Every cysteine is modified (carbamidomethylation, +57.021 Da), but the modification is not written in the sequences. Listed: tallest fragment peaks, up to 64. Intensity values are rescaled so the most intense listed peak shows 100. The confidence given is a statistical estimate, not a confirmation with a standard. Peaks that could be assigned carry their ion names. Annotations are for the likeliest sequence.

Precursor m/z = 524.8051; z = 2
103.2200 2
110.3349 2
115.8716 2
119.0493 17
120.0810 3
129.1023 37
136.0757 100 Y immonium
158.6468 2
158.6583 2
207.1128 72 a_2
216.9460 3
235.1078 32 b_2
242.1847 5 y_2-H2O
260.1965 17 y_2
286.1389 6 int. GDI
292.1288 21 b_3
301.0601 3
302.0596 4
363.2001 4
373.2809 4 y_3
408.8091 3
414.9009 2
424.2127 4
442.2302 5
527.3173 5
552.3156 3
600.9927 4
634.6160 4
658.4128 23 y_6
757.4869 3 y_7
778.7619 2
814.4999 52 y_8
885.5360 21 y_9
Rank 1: YAGVGDIIKI [near certain, 99%]
Error: -0.8 ppm
Intensity explained: 76%
Protein: Large ribosomal subunit protein uL14 (rplN, P0ADY5)
Protein positions: 32-41
Observed mass: 1047.596 Da
Order not fixed by the main ion series: G5-I7, K9-I10

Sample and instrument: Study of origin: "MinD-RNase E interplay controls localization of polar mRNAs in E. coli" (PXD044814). Sample from Escherichia coli. The digesting enzyme was trypsin. For these measurements the instrument was Q Exactive Plus. Fragment peaks have been charge-reduced to 1+ wherever their charge could be determined.